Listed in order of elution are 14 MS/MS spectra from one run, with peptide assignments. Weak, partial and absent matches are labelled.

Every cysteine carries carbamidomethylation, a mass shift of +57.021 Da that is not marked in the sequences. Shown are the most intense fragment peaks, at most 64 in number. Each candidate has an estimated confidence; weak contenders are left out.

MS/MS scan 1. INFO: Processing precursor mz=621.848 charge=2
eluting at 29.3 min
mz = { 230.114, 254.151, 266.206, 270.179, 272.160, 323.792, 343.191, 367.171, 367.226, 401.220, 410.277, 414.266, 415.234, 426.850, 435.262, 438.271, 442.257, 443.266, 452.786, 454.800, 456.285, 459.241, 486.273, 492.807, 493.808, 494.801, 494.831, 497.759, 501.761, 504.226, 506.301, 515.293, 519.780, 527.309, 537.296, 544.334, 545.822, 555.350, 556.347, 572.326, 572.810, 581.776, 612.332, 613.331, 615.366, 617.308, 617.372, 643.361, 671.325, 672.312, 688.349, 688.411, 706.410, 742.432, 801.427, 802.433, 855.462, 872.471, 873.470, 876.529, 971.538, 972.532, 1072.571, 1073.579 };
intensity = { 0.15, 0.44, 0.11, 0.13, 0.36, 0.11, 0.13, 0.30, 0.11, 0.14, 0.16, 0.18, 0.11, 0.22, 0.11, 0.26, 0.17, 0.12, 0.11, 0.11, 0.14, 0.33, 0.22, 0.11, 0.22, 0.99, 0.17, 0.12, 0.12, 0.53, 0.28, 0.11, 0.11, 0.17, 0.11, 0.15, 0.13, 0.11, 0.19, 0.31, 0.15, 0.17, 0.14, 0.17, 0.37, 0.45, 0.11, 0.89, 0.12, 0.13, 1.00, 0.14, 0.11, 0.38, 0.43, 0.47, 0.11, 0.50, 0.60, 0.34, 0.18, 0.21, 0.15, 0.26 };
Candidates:
1) TVAVASAQRSPR (highly likely, 90%)
Chemical formula: C51H91N19O17 | Share of listed intensity explained: 24% | Protein's organism: Bos taurus | Precursor neutral mass: 1241.681 Da
Peak annotations:
230.114,internal ASA
254.151,b3-H2O
270.179,internal VAV
272.160,b3
401.220,y7(2+)
442.257,b5
486.273,b10(2+)
613.331,prec-NH3(2+)
643.361,y5
801.427,y7
872.471,y8
971.538,b10

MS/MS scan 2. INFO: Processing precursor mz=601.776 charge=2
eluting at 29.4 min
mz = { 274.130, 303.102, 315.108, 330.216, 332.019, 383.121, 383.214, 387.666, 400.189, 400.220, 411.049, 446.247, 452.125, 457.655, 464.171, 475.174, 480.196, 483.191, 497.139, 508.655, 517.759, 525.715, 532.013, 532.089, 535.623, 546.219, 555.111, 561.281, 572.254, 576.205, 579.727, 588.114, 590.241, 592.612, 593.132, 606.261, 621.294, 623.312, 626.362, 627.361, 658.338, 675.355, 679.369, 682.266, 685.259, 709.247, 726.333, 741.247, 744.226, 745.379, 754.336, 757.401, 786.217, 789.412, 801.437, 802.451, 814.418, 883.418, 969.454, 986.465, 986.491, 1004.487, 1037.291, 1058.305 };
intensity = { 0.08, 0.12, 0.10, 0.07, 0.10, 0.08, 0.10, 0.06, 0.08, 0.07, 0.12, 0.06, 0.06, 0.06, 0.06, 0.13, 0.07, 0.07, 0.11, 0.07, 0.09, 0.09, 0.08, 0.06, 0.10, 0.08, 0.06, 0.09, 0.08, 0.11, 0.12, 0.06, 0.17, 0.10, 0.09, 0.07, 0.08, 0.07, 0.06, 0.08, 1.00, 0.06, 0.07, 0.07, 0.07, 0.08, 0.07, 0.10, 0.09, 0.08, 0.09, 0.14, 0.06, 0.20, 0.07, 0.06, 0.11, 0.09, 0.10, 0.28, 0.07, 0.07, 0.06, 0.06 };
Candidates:
1) SEGDGVPDIADK (highly likely, 90%)
Chemical formula: C49H79N13O22 | Share of listed intensity explained: 24% | Protein's organism: Bos taurus | Precursor neutral mass: 1201.537 Da
Peak annotations:
446.247,y4
561.281,y5
658.338,y6
757.401,y7
814.418,y8
969.454,y10-NH3
986.491,y10

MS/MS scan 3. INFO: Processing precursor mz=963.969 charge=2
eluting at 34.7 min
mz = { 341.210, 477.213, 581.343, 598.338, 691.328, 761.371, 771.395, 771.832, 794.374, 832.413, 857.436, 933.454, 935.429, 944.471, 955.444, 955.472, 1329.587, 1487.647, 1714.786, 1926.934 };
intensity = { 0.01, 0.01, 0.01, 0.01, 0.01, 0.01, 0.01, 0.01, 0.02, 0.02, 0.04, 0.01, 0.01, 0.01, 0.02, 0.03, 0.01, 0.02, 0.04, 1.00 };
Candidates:
1) VIQVSAGDSHTAALTEDGR (highly likely, 90%)
Chemical formula: C79H131N25O31 | Share of listed intensity explained: 90% | Protein's organism: Bos taurus | Precursor neutral mass: 1925.923 Da
Peak annotations:
341.210,b3
761.371,y7
832.413,y8
857.436,b9
933.454,y9
955.472,prec-NH3(2+)
1329.587,y13
1487.647,y15
1714.786,y17
1926.934,prec

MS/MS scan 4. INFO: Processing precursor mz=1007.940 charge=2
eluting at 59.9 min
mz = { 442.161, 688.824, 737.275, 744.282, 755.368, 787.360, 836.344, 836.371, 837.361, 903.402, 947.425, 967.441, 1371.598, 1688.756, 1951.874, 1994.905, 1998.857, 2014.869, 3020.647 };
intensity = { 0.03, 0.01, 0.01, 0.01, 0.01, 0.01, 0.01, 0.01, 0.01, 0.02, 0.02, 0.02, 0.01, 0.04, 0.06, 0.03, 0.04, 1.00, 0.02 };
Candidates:
1) NPDDPDTVDVIM[Oxidation]HM[Oxidation]LDR (about even, 60%)
Precursor neutral mass: 2013.865 Da
Peak annotations:
442.161,b4
737.275,b7-H2O
755.368,y13-CH4SO(2+)
787.360,y13(2+)
836.344,b8-H2O
836.371,y14-NH3(2+)
947.425,y7
1688.756,y14

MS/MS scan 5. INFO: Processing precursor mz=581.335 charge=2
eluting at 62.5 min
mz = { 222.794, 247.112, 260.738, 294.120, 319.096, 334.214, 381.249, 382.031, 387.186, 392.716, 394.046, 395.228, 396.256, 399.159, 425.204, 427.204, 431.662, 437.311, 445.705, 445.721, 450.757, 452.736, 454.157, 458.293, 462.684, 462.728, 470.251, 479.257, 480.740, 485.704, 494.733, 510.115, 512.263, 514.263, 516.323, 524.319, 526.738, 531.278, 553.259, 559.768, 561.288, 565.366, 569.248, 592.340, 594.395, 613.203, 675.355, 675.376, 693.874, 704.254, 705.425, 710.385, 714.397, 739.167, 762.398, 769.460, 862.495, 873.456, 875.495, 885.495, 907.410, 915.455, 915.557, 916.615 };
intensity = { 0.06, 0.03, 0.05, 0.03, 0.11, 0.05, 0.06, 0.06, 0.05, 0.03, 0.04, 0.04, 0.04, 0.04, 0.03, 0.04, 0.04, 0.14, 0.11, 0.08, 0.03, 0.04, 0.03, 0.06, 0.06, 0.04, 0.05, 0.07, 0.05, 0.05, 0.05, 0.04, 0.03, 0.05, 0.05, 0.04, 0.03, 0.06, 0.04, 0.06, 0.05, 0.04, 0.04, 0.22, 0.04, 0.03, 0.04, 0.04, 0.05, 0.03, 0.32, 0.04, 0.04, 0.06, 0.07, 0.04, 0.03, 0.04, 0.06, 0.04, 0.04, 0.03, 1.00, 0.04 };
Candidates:
1) VM[Oxidation]PLIIQGFK (highly likely, 90%)
Chemical formula: C55H92N12O13S | Share of listed intensity explained: 41% | Precursor neutral mass: 1160.655 Da
Peak annotations:
247.112,b2
437.311,internal PLII
479.257,y4
565.366,internal PLIIQ
592.340,y5
705.425,y6
915.557,y8

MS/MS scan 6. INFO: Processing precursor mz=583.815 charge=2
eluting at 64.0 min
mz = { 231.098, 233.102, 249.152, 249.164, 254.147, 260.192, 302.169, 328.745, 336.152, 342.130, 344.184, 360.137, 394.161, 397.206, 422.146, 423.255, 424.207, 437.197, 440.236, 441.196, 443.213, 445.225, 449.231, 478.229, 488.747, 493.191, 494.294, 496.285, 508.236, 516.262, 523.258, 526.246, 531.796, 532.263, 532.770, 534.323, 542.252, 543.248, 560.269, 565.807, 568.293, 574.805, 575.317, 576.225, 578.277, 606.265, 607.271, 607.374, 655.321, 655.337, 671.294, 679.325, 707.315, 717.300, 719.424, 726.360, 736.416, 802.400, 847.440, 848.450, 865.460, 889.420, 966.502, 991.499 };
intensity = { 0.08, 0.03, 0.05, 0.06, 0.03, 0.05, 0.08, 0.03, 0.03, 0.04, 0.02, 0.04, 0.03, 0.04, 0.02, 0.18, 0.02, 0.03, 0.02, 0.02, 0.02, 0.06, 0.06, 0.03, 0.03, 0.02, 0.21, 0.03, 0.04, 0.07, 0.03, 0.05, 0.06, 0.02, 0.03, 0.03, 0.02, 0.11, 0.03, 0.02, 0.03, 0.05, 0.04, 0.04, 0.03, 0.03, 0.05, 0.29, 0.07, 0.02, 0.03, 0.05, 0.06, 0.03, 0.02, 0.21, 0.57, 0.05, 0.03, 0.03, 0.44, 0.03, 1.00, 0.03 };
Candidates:
1) SLVMELRYR (about even, 50%)
Precursor neutral mass: 1165.615 Da
Peak annotations:
531.796,y8-NH3(2+)
560.269,b5
574.805,prec-H2O(2+)
575.317,prec-NH3(2+)
607.374,y4
655.337,b6-H2O
736.416,y5
966.502,y7

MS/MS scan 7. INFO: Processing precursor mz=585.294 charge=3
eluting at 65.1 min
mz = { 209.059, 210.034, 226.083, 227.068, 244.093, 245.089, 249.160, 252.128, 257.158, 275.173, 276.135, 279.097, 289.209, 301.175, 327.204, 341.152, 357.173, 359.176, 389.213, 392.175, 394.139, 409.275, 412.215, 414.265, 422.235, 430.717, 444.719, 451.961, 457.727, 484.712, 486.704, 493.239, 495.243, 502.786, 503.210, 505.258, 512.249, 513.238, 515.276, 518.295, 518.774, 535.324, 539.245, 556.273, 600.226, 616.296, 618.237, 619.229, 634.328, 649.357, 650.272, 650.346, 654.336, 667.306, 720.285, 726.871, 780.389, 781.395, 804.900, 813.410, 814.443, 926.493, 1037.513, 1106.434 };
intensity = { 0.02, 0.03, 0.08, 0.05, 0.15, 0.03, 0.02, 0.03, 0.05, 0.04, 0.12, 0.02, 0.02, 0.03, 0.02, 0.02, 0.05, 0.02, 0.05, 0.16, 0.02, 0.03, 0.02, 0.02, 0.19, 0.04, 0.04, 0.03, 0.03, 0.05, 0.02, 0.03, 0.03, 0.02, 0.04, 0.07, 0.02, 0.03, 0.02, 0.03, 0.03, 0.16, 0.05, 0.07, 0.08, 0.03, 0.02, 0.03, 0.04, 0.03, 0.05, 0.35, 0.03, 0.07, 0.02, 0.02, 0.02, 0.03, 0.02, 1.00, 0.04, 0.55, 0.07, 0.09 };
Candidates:
1) QDLAQEKTQATEVHR (highly likely, 90%)
Chemical formula: C72H120N24O27 | Share of listed intensity explained: 33% | Protein's organism: Bos taurus | Precursor neutral mass: 1752.860 Da
Peak annotations:
226.083,b2-H2O
227.068,b2-NH3
244.093,b2
357.173,b3
539.245,b5-NH3
556.273,b5
667.306,b6-H2O
804.900,y14-NH3(2+)
813.410,b7

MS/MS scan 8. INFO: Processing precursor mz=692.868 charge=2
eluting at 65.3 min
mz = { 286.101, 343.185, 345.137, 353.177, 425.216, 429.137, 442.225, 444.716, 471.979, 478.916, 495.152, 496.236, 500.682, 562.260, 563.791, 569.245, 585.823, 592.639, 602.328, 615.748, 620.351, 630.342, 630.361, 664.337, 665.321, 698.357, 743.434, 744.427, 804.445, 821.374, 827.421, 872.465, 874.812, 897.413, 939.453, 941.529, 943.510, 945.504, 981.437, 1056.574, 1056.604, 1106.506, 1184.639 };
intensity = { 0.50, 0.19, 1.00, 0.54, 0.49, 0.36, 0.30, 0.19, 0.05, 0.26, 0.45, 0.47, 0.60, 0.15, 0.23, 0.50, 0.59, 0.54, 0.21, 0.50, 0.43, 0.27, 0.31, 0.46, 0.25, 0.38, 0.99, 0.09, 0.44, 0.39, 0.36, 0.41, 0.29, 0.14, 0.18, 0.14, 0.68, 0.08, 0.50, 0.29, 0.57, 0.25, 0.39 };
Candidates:
1) AEQLAELAALEAR (highly likely, 90%)
Chemical formula: C59H101N17O21 | Share of listed intensity explained: 18% | Protein's organism: Bos taurus | Precursor neutral mass: 1383.721 Da
Peak annotations:
442.225,b4
496.236,b5-NH3
743.434,y7
943.510,y9
1056.604,y10

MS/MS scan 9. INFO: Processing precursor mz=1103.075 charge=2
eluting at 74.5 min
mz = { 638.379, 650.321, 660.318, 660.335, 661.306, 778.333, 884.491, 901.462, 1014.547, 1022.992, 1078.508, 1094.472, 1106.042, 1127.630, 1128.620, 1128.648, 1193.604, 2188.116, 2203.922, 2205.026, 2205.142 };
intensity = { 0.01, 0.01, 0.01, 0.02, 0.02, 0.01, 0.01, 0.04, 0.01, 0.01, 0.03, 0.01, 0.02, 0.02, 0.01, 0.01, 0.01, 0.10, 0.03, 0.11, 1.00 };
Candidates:
1) GHLDNISNNLLIGAINVENGK (highly likely, 90%)
Chemical formula: C94H157N29O32 | Share of listed intensity explained: 74% | Protein's organism: Bos taurus | Precursor neutral mass: 2204.135 Da
Peak annotations:
650.321,b6
660.335,y6
901.462,y9
1014.547,y10
1078.508,b10
1127.630,y11
2205.142,prec

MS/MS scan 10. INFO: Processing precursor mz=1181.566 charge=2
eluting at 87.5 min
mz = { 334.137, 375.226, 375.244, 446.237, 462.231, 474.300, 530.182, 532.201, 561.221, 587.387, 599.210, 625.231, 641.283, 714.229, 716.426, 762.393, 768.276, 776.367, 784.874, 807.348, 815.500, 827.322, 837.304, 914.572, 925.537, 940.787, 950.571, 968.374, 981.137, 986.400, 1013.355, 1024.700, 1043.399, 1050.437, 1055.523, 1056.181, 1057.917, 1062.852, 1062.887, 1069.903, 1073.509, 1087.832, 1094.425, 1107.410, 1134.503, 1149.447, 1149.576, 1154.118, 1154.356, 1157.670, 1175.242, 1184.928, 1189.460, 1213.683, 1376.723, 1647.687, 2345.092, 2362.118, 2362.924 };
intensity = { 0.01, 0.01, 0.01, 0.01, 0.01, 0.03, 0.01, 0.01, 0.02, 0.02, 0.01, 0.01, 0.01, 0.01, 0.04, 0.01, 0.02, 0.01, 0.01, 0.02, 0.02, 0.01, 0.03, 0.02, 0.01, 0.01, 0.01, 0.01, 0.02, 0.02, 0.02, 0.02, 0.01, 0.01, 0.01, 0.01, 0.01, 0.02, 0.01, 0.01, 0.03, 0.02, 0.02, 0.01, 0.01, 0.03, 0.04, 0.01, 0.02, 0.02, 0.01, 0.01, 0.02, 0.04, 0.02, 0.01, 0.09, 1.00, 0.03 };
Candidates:
1) FADDM[Oxidation]YNLYGGNAVVELVTVR (highly likely, 90%)
Chemical formula: C105H160N26O34S | Share of listed intensity explained: 64% | Protein's organism: Bos taurus | Precursor neutral mass: 2361.117 Da
Peak annotations:
334.137,b3
375.226,y3
474.300,y4
532.201,b5-CH4SO
587.387,y5
716.426,y6
815.500,y7
914.572,y8
968.374,b8-H2O
986.400,b8
1149.447,b9
1189.460,b10-NH3
1213.683,y12
1376.723,y13
2362.118,prec

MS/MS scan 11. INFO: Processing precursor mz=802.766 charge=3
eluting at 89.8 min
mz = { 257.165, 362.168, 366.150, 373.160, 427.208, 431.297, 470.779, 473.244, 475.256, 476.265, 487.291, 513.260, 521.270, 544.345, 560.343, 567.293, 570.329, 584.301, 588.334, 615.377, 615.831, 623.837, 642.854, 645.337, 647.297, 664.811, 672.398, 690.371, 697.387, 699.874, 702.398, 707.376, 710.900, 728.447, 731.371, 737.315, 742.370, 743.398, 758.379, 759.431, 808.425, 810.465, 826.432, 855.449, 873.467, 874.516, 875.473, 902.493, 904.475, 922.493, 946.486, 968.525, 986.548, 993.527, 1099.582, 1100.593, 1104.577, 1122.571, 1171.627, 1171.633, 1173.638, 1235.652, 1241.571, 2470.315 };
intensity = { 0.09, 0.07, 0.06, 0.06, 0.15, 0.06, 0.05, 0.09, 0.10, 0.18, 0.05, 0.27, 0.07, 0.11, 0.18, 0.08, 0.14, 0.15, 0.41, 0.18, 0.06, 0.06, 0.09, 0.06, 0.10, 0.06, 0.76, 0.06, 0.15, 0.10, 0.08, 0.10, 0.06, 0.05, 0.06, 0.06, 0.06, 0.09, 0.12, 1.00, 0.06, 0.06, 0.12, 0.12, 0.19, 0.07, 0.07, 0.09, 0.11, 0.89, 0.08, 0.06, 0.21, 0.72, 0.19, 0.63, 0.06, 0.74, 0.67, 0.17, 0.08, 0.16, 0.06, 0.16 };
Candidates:
1) IITM[Oxidation]LPTSINAIEAYSGANGILK (almost certain, 99%)
Chemical formula: C107H180N26O34S | Share of listed intensity explained: 64% | Protein's organism: Bos taurus | Precursor neutral mass: 2405.276 Da
Peak annotations:
475.256,b4
513.260,internal PTSIN
544.345,y5
560.343,a5
570.329,b5-H2O
584.301,internal PTSINA
588.334,b5
615.377,y6
645.337,y13-NH3(2+)
672.398,y7
759.431,y8
855.449,b8-H2O
873.467,b8
904.475,y9-H2O
922.493,y9
986.548,b9
993.527,y10
1100.593,b10
1122.571,y11
1171.633,b11
1235.652,y12

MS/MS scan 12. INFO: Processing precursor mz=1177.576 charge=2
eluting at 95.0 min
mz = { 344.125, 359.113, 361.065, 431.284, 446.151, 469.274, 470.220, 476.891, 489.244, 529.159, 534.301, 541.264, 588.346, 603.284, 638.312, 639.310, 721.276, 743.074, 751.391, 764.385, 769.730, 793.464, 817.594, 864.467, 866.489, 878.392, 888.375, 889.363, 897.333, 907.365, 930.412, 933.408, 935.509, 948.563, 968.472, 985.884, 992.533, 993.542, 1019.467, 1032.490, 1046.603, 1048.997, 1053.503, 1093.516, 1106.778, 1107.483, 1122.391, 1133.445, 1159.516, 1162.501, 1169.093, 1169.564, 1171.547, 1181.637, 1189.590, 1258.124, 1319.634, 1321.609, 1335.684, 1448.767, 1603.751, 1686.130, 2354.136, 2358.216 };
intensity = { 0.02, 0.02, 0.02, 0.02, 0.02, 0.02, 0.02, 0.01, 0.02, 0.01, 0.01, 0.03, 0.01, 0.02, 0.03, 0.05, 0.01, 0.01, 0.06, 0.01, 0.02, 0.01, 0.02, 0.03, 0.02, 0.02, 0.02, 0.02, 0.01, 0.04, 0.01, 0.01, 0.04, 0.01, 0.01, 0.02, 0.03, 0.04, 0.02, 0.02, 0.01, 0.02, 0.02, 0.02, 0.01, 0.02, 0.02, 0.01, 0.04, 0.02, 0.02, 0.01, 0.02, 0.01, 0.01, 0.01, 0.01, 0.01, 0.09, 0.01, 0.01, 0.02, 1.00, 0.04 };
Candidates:
1) LTADDENFLSANAGAILSQFEK (highly likely, 90%)
Chemical formula: C103H160N26O37 | Share of listed intensity explained: 61% | Protein's organism: Bos taurus | Precursor neutral mass: 2353.137 Da
Peak annotations:
638.312,y5
751.391,y6
864.467,y7
888.375,b8-H2O
889.363,b8-NH3
935.509,y8
968.472,y18-H2O(2+)
992.533,y9
1019.467,b9
1159.516,b11-H2O
1335.684,y13
1448.767,y14
1603.751,b16
2354.136,prec

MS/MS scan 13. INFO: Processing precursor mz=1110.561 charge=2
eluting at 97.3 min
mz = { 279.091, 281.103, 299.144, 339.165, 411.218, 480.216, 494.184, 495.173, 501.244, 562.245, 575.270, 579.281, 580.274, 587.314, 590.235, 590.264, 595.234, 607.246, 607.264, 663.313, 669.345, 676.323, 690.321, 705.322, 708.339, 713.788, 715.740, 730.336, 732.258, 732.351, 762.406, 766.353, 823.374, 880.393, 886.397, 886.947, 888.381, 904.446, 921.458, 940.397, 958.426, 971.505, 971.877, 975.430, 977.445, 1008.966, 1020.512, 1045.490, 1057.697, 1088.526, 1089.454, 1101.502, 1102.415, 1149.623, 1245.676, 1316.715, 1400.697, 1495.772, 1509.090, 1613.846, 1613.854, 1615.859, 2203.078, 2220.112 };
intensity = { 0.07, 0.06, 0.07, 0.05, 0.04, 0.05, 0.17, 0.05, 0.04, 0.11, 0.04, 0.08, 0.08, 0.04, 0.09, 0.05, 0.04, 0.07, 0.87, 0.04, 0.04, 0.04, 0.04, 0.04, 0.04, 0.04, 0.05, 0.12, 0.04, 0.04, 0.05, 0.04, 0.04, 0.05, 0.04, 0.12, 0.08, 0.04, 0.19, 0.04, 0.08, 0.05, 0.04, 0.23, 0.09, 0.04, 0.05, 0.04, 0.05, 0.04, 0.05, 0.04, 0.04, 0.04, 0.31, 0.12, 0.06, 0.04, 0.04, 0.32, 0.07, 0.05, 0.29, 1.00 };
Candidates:
1) DYTNLPEAAPLLTILDM[Oxidation]SAR (highly likely, 90%)
Chemical formula: C97H158N24O33S | Share of listed intensity explained: 53% | Protein's organism: Bos taurus | Precursor neutral mass: 2219.107 Da
Peak annotations:
279.091,b2
411.218,internal LPEA
480.216,y4
494.184,b4
590.235,b5-NH3
595.234,y5
607.264,b5
690.321,y6-H2O
708.339,y6
886.397,b8-H2O
904.446,y8-H2O
958.426,b9-NH3
971.505,y18(2+)
975.430,b9
1245.676,y11
1316.715,y12
1495.772,b14-NH3
1613.854,y15
2220.112,prec

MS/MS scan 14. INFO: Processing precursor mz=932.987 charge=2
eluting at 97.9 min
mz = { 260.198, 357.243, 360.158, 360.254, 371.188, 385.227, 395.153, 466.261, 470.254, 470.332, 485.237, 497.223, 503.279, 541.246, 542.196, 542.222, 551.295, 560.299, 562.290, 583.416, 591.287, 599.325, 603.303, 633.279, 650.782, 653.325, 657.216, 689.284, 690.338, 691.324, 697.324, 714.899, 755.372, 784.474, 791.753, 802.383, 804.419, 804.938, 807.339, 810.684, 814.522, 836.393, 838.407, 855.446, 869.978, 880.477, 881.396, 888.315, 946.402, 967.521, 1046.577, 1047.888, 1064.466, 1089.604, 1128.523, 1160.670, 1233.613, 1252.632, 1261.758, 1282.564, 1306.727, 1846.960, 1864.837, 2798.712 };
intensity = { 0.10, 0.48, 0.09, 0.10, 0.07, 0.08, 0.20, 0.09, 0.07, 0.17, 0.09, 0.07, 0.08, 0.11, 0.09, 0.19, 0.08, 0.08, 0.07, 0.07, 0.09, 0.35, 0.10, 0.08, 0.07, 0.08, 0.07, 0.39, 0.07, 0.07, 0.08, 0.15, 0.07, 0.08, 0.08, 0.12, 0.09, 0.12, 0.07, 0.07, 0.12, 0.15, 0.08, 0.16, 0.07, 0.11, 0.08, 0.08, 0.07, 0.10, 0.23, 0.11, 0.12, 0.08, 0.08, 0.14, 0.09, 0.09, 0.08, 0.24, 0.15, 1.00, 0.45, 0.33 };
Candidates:
1) QEGPFFLDFNSIIPIK (highly likely, 90%)
Chemical formula: C90H133N19O24 | Share of listed intensity explained: 30% | Protein's organism: Bos taurus | Precursor neutral mass: 1863.959 Da
Peak annotations:
260.198,y2
357.243,y3
395.153,b4-NH3
470.332,y4
541.246,b5-H2O
542.222,b5-NH3
583.416,y5
689.284,b6-NH3
784.474,y7
802.383,b7-NH3
1046.577,y9
1064.466,b9-NH3
1282.564,b11
1306.727,y11

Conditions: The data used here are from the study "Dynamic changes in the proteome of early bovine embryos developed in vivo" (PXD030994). Sample species: Bos taurus. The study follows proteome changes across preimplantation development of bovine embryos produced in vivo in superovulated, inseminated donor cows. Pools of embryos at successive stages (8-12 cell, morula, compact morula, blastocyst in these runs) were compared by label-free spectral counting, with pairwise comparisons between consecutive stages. Embryo pools lysed, reduced, alkylated and Trypsin/LysC digested with PreOmics iST kit; one embryo-equivalent (~300 ng) on Aurora C18 nanoLC column, 120 min gradient, timsTOF Pro DDA-PASEF; spectral counting quantification. The proteins had been digested by trypsin. Measured on timsTOF Pro.